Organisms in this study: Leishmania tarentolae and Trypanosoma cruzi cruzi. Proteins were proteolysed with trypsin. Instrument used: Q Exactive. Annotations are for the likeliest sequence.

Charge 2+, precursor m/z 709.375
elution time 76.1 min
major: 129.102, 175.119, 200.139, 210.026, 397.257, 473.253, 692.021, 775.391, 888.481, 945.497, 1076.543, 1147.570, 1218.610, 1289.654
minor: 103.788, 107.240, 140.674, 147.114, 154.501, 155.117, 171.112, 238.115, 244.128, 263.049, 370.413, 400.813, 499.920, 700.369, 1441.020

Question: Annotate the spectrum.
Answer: 175.119 [y1], 775.391 [y7], 888.481 [y8], 945.497 [y9], 1076.543 [y10], 1147.570 [y11], 1218.610 [y12], 1289.654 [y13], 200.139 [b2], 473.253 [b5], 700.369 [precursor-H2O^2+], 171.112 [int GI]

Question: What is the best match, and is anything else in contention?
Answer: KAAAMGISLEEAAR [99%]

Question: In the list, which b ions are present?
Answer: b2 and b5.